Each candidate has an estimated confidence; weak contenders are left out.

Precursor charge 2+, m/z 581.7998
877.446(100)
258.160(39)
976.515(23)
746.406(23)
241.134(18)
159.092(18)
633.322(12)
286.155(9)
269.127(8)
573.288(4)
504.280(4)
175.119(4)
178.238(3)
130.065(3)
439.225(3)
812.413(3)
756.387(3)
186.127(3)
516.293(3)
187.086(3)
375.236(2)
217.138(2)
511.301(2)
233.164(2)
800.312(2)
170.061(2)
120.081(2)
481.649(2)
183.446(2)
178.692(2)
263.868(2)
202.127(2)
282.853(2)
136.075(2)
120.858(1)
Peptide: WVMLEESLR, probability 99%
Monoisotopic mass: 1161.5852 Da
Precursor error: -0.2 ppm
Matched intensity: 76%
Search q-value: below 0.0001
Measured neutral mass: 1161.585 Da
Fragment assignments: 159.092 immonium W | 175.119 y1 | 258.160 a2 | 286.155 b2 | 375.236 y3 | 439.225 y7²⁺ | 504.280 y4 | 573.288 parent-NH3²⁺ | 633.322 y5 | 746.406 y6 | 877.446 y7 | 976.515 y8

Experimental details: Organisms in this study: Spodoptera frugiperda and Trichoplusia ni. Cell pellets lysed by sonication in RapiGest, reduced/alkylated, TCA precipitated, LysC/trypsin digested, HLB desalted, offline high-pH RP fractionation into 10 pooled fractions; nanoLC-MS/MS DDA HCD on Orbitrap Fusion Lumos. The sample: strain: High Five; material: cells; extract: tryptic peptides, high pH reversed-phase prefractionated; method: MaxQuant Andromeda peak list, HCD FTMS. The protease used was trypsin. Processing: isotope clusters collapsed and converted to charge 1; other peaks left as measured.